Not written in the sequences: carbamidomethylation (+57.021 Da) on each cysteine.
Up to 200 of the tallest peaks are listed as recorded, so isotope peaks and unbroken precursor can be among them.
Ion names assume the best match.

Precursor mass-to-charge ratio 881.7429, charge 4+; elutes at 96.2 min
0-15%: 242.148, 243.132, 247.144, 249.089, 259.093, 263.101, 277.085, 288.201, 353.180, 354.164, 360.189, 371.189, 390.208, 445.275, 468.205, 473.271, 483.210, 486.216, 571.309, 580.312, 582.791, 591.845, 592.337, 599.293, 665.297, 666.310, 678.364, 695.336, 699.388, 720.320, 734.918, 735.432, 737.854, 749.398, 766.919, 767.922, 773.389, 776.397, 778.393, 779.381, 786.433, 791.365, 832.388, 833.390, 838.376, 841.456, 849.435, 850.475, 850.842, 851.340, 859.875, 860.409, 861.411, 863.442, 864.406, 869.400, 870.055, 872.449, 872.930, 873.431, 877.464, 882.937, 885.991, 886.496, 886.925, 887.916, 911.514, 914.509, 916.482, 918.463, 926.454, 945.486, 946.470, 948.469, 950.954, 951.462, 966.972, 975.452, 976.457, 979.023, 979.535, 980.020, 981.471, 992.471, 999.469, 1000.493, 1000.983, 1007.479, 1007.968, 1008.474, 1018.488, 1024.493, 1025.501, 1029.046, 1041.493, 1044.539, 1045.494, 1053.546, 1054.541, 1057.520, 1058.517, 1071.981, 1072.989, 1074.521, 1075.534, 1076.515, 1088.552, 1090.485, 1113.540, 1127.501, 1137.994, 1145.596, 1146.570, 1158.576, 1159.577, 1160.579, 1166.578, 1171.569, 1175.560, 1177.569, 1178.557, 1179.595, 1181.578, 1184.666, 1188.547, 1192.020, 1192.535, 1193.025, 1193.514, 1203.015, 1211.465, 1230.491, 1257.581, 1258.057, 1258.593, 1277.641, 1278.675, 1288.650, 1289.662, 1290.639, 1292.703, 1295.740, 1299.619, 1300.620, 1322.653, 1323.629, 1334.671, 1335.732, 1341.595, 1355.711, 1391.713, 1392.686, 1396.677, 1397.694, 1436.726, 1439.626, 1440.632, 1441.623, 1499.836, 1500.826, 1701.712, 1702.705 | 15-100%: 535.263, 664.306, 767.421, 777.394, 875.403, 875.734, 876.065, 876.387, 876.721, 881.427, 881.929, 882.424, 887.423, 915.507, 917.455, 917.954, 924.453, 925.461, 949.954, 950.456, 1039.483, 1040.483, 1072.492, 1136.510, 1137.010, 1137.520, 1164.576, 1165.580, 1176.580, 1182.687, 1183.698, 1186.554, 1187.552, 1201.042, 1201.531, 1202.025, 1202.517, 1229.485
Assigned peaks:
ion	m/z
y10	1182.69
y10 2+	591.85
y13 +GFL	1499.84
y15 2+ +EA	850.48
y16 2+ +A	885.99
y17 2+ +W	979.02
y20 2+ +YAV	1145.60
b2 +FV	247.14
b9	911.51
b13 2+	699.39
b14 2+ +A	734.92
y15-H2O 2+	841.46
y16-NH3 2+	877.46
y16 2+ 13C	886.50
y10 13C	1183.70
Top hit: FVLSKGHAAPILYAVWAEAGFLPEAELLNLRK
How sure: high, 90%
Formula: C168H259N41O42; Precursor error: +1.0 ppm; Share of listed intensity explained: 7%; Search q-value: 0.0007; Protein's organism: Mus musculus; Residues whose order the peaks leave open: F1-V2, L3-A9, P10-L12, E18-A19, G20-L22, P23-K32

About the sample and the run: The sample comes from Mus musculus. enzyme=trypsin. Spectra were acquired by HCD fragmentation.